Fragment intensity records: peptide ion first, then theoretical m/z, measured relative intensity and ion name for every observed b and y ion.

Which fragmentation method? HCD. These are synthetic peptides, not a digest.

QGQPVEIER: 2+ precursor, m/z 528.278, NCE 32
175.119: 10 [y1]
186.087: 12 [b2]
304.162: 6 [y2]
314.146: 17 [b3]
371.708: 26 [y6 2+]
417.246: 11 [y3]
510.267: 1 [b5]
546.288: 25 [y4]
645.357: 10 [y5]
742.409: 100 [y6]
870.468: 9 [y7]
927.489: 5 [y8]

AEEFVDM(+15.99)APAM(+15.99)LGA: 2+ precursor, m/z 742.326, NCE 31
201.087: 89 [b2]
330.130: 72 [b3]
477.198: 55 [b4]
575.286: 100 [y6]
576.266: 41 [b5]
646.323: 22 [y7]
691.293: 26 [b6]
838.329: 19 [b7]
908.385: 5 [y9]
909.366: 52 [b8]
1006.419: 4 [b9]
1007.454: 3 [y10]

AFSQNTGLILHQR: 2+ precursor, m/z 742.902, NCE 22
175.119: 11 [y1]
219.113: 6 [b2]
303.178: 30 [y2]
440.236: 48 [y3]
548.246: 9 [b5]
553.320: 53 [y4]
590.333: 18 [y10 2+]
633.849: 100 [y11 2+]
649.294: 9 [b6]
666.405: 25 [y5]
707.383: 5 [y12 2+]
836.510: 50 [y7]
932.484: 8 [b9]
937.558: 26 [y8]
1045.568: 7 [b10]
1051.601: 32 [y9]
1182.627: 24 [b11]
1266.691: 7 [y11]

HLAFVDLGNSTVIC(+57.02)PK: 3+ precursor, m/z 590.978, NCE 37
147.113: 12 [y1]
244.166: 68 [y2]
251.150: 61 [b2]
284.666: 5 [b5 2+]
322.187: 27 [b3]
404.196: 56 [y3]
469.256: 43 [b4]
517.280: 44 [y4]
568.324: 23 [b5]
616.349: 36 [y5]
683.351: 100 [b6]
717.396: 23 [y6]
796.435: 8 [b7]
804.428: 15 [y7]
853.457: 13 [b8]
918.471: 3 [y8]
967.500: 3 [b9]
975.493: 9 [y9]

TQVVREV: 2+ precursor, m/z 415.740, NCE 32
118.086: 3 [y1]
230.114: 29 [b2]
329.182: 2 [b3]
403.230: 17 [y3]
502.298: 49 [y4]
584.352: 2 [b5]
601.367: 100 [y5]
713.394: 8 [b6]
729.425: 8 [y6]

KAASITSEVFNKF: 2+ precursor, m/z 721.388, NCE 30
166.086: 28 [y1]
200.139: 26 [b2]
271.176: 30 [b3]
294.181: 80 [y2]
358.208: 20 [b4]
408.224: 43 [y3]
471.293: 43 [b5]
555.293: 35 [y4]
572.340: 20 [b6]
638.848: 15 [b12 2+]
654.361: 17 [y5]
659.372: 11 [b7]
788.415: 43 [b8]
870.436: 22 [y7]
887.483: 100 [b9]
971.483: 52 [y8]
1034.552: 59 [b10]
1084.567: 15 [y9]
1148.595: 61 [b11]
1171.599: 26 [y10]
1242.636: 43 [y11]
1313.674: 26 [y12]

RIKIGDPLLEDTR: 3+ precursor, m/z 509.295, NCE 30
175.119: 4 [y1]
256.189: 2 [b4 2+]
270.192: 4 [b2]
276.167: 100 [y2]
284.700: 2 [b5 2+]
317.164: 3 [y5 2+]
342.214: 76 [b6 2+]
390.740: 22 [b7 2+]
391.194: 11 [y3]
398.287: 6 [b3]
422.232: 41 [y7 2+]
447.282: 55 [b8 2+]
503.824: 15 [b9 2+]
511.371: 5 [b4]
520.236: 43 [y4]
568.393: 7 [b5]
625.859: 35 [b11 2+]
633.320: 79 [y5]
683.420: 50 [b6]
746.404: 15 [y6]
780.473: 2 [b7]
843.457: 44 [y7]
893.557: 5 [b8]
1015.505: 1 [y9]

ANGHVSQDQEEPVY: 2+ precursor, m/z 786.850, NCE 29
182.081: 8 [y1]
186.087: 2 [b2]
281.150: 17 [y2]
378.202: 96 [y3]
380.168: 15 [b4]
405.180: 3 [b8 2+]
469.210: 11 [b9 2+]
479.236: 35 [b5]
507.245: 4 [y4]
533.731: 17 [b10 2+]
566.268: 10 [b6]
598.252: 15 [b11 2+]
646.779: 16 [b12 2+]
694.327: 15 [b7]
696.313: 3 [b13 2+]
809.354: 22 [b8]
937.412: 25 [b9]
1066.455: 31 [b10]
1195.497: 100 [b11]
1391.619: 2 [b13]

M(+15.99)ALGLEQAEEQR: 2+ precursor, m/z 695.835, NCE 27
175.119: 6 [y1]
219.080: 58 [b2]
303.178: 11 [y2]
332.164: 57 [b3]
389.185: 17 [b4]
432.220: 13 [y3]
501.746: 1 [y8 2+]
502.269: 11 [b5]
561.263: 15 [y4]
586.799: 16 [y10 2+]
622.318: 2 [y11 2+]
631.312: 6 [b6]
632.300: 26 [y5]
759.371: 3 [b7]
760.358: 32 [y6]
830.408: 3 [b8]
889.401: 55 [y7]
959.450: 2 [b9]
1002.485: 19 [y8]
1059.506: 100 [y9]
1172.591: 31 [y10]
1243.628: 4 [y11]